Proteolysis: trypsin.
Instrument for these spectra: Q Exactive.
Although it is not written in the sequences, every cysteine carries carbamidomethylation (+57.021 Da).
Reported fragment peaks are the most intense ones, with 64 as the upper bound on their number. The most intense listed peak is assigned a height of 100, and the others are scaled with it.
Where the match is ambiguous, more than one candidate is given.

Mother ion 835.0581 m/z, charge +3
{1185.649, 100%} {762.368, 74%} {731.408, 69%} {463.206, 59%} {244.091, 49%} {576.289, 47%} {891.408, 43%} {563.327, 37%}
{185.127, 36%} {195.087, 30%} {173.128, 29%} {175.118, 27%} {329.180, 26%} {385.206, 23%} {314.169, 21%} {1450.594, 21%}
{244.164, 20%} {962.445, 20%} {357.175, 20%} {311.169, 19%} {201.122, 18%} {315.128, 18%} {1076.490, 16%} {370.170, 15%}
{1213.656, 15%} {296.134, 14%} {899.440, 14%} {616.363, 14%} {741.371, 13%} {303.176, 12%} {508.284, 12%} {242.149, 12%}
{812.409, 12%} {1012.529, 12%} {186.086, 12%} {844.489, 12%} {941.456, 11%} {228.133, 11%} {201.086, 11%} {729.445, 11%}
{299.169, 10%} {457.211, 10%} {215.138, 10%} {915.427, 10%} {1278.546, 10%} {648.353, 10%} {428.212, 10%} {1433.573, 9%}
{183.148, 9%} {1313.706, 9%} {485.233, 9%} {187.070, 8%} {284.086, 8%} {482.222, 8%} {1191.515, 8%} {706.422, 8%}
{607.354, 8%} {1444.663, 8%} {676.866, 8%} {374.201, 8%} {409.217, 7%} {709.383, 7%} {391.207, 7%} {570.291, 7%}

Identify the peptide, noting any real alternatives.
ALEALNEALQGDSDNAEWLCQR - near certain, 99%

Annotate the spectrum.
762.368 = y5 | 463.206 = y3 | 576.289 = y4 | 891.408 = y6 | 185.127 = b2 | 175.118 = y1 | 385.206 = b4 | 314.169 = b3 | 1450.594 = y12 | 962.445 = y7 | 357.175 = internal LNE | 315.128 = internal NEA | 1076.490 = y8 | 741.371 = b7 | 303.176 = y2 | 812.409 = b8 | 299.169 = internal ALN | 1278.546 = y10 | 428.212 = internal EALN | 1433.573 = y12-NH3 | 1191.515 = y9

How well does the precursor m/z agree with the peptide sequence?
Calculated m/z: 835.0554; error: +3.2 ppm.

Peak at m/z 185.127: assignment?
m/z 185.127 = b2; the first 2 residues (AL), charge 1+.